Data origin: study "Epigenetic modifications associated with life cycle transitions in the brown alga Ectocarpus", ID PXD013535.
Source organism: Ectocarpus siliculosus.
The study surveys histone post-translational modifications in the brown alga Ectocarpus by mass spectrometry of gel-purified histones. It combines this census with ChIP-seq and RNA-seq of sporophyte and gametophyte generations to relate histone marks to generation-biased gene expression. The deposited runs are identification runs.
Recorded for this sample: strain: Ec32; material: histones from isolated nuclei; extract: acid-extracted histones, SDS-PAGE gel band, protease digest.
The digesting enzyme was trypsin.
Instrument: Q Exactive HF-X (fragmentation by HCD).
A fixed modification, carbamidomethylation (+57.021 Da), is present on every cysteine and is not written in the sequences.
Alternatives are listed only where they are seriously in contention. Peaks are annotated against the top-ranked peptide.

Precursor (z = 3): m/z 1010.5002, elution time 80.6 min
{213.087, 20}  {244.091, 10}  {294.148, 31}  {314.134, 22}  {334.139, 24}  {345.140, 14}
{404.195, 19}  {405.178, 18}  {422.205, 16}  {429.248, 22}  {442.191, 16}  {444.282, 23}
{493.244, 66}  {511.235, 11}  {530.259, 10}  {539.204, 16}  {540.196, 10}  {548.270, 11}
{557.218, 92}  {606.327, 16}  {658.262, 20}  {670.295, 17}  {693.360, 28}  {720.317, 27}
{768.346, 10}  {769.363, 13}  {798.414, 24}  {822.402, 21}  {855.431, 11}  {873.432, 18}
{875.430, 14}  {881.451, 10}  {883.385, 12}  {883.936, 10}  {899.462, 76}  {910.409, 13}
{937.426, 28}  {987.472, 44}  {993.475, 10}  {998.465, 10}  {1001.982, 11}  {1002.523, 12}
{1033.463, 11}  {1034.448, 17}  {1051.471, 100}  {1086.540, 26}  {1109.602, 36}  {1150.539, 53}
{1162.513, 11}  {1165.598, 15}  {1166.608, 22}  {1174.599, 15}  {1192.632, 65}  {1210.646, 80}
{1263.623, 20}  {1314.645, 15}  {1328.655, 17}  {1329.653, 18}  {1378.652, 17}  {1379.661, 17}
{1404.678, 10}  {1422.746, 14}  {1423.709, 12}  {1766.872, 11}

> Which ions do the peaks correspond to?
{"y2": 294.148, "y3": 422.205, "y4": 493.244, "y5": 606.327, "y6": 693.360, "y7": 822.402, "y8": 937.426, "y9": 1051.471, "y10": 1150.539, "y11": 1263.623, "y12": 1378.652, "b3": 334.139, "b5": 548.270, "b7": 798.414, "b8": 899.462, "b10": 1109.602, "b11": 1210.646, "b16": 1766.872, "b16²⁺": 883.936, "y3-H2O": 404.195, "y3-NH3": 405.178, "y4-CH4SO": 429.248, "y8-CH4SO": 873.432, "y9-CH4SO": 987.472, "y9-H2O": 1033.463, "y9-NH3": 1034.448, "y10-CH4SO": 1086.540, "y12-CH4SO": 1314.645, "b5-H2O": 530.259, "b8-H2O": 881.451, "b11-H2O": 1192.632, "int(PD)": 213.087, "int(QD)": 244.091, "int(TPD)": 314.134, "int(DTQ)": 345.140, "int(PDTQ)": 442.191, "int(PDTQD)": 557.218, "y12 iso1": 1379.661}

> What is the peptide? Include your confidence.
ADFITLHTPLTPDTQDLVNDESIAQM(ox)K
Match probability: 99%

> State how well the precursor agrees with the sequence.
m/z calculated: 1010.4973. Resulting error: +2.9 ppm.

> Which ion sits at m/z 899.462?
The peak at m/z 899.462 is assigned to b8, which represents the first 8 residues (ADFITLHT), charge 1+.